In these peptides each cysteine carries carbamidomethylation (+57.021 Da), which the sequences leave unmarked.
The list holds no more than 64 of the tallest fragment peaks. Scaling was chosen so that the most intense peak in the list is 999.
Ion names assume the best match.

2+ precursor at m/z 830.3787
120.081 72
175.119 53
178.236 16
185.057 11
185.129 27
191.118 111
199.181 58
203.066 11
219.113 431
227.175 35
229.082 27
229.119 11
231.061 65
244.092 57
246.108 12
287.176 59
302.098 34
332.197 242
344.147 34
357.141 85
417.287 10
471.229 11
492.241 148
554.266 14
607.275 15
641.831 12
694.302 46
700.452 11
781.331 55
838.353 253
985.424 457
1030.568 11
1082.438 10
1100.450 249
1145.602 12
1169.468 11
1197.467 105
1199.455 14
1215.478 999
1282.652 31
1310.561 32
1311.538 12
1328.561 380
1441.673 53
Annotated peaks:
- y1 +R, 175.119
- y4 +STE, 492.241
- y6 +SD, 694.302
- y7 +S, 781.331
- y8 +G, 838.353
- y9 +F, 985.424
- y10 +D, 1100.450
- y11 +N[Deamidated], 1215.478
- y12 +L, 1328.561
- b2 +FA, 219.113
- b3 +L, 332.197
- y10-H2O, 1082.438
- y11-H2O, 1197.467
- y12-H2O, 1310.561
- y12-NH3, 1311.538
- a2, 191.118
- internal SD-H2O, 185.057
- internal AL, 185.129
- internal LL-CO, 199.181
- internal SD, 203.066
- internal LL, 227.175
- internal LN[Deamidated], 229.119
- internal N[Deamidated]D, 231.061
- internal LN[Deamidated]D, 344.147
- immonium F, 120.081
Likeliest peptide: FALLN[Deamidated]DFGSSDSTER - almost certain
Mods: deamidation on N5 | Theoretical neutral mass: 1658.7424 Da | Mass error: +0.3 ppm | Matched intensity: 89% | Bonds covered: 10 of 14 | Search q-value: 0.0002 | Source protein: Tubulin-folding cofactor B (LOC113505820, A0A7E5WUE3) | Observed mass: 1658.743 Da | Order not shown by the fragments: F1-A2, S10-D11, S12-E14

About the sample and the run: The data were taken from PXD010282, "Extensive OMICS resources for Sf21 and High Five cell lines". The study's record names Spodoptera frugiperda and Trichoplusia ni. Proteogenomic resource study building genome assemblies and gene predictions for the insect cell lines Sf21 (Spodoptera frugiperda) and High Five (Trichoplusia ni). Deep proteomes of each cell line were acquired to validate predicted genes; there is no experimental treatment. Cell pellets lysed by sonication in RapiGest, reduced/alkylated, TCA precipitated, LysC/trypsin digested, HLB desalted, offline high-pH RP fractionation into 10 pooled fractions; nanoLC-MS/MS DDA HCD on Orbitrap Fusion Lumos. Experimental condition: strain: High Five; material: cells; extract: tryptic peptides, high pH reversed-phase prefractionated; method: MaxQuant Andromeda peak list, HCD FTMS. Protease for the digest: trypsin. Fragments with a clear isotope pattern were recalculated as singly charged ions.